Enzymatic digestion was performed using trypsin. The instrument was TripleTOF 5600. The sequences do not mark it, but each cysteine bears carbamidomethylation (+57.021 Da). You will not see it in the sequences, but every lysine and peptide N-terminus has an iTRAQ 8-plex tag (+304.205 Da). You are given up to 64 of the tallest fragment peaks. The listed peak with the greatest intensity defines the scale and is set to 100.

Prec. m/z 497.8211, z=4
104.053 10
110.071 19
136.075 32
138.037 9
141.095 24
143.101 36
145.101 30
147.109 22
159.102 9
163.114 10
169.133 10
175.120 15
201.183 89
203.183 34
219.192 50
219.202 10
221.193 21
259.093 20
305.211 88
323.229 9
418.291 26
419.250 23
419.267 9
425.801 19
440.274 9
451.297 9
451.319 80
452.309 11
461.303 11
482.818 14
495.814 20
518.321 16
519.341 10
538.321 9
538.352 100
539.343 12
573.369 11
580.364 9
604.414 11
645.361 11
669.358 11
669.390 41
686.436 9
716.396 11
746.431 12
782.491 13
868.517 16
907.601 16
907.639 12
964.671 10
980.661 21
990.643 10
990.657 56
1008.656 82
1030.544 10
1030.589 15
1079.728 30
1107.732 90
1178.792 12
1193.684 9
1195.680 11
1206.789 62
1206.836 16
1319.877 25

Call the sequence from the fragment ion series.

The precursor sits at m/z 497.8211 with charge 4+, so the neutral mass is 1987.255 Da.

y series from the C-terminal end, starting value H2O + H+ (19.018):
y1 451.319: +432.301 = K(+304.21)
y2 538.352: +87.033 = S
y3 669.390: +131.038 = M
The gap from the last y ion to the whole peptide (MH+) is 1318.87, which corresponds to a gap, not read here

b fragments, read from the N-terminus, starting with one proton (1.007):
b1 418.291: +417.284 = L/I with the terminal +304.21
b3 907.601: +489.310 = a gap that could be G + K(+304.21)
b4 1008.656: +101.055 = T
b5 1107.732: +99.076 = V
b6 1206.789: +99.057 = V
b7 1319.877: +113.088 = L/I
What remains between the final b ion and the whole peptide (MH+, less water)? 650.38 = a gap, not read here

These singly charged ions give only part of the sequence: L[489.310 Da]TVVLMSK. Leu and Ile weigh the same, so both are written L.

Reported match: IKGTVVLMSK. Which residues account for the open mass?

489.310 Da is K(+304.21)G, whose residues add up to 489.322.
The peptide's calculated mass is 1987.263 Da.

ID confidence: 99%
Ion assignments: imm(M) = 104.053, cleaved tag = 305.211, b_1 = 418.291, b_2^2 = 425.801, y_1 = 451.319, y_2 = 538.352, y_3 = 669.390, b_3 = 907.601, a_4 = 980.661, b_4-H2O = 990.657, b_4 = 1008.656, a_5 = 1079.728, b_5 = 1107.732, b_6 = 1206.789, b_7 = 1319.877